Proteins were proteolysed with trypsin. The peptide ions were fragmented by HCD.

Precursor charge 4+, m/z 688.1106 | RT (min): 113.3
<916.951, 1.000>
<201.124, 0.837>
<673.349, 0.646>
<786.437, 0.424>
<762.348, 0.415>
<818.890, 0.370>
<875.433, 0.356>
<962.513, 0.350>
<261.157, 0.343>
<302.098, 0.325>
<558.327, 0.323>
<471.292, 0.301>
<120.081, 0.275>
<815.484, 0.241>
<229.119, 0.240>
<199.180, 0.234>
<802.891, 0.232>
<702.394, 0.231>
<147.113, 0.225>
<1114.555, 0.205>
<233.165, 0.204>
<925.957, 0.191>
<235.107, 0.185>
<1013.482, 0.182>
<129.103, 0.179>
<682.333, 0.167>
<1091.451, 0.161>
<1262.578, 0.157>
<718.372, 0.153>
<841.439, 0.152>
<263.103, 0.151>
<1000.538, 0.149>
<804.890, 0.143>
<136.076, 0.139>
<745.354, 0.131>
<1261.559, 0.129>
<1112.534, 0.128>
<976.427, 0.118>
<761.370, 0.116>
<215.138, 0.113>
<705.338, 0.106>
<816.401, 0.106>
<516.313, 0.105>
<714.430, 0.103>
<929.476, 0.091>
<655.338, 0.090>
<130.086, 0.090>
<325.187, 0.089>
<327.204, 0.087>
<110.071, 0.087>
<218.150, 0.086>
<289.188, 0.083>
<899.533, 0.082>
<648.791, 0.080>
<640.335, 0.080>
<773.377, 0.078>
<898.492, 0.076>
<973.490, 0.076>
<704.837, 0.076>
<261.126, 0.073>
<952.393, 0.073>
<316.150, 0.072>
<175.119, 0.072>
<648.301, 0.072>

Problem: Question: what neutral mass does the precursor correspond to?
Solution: With 1.00728 as the proton mass, (m/z − 1.00728) × 4 = 2748.413 Da.

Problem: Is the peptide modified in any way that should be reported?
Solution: Yes. Modification(s): carbamidomethylation on C13.

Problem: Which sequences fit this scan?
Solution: DISEARPDITHQC[Carbamidomethyl]LLTLLDSPINK, 99%

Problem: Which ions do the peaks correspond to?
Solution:
imm H: 110.071
y1-18: 129.103
y1-17: 130.086
y1: 147.113
a2: 201.124
int IT: 215.138
b2: 229.119
y2: 261.157
b3: 316.150
int PIN: 325.187
y4: 471.292
y5: 558.327
b17(3+): 655.338
y6: 673.349
b12(2+): 682.333
b13(2+): 762.348
y7: 786.437
b14(2+): 818.890
b15(2+): 875.433
b16-18(2+): 916.951
b16(2+): 925.957
b17-18(2+): 973.490

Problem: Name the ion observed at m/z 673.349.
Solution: m/z 673.349 is labelled y6, which refers to the last 6 residues (DSPINK), charge 1+.

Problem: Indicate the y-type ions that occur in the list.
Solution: y1, y2, y4, y5, y6 and y7.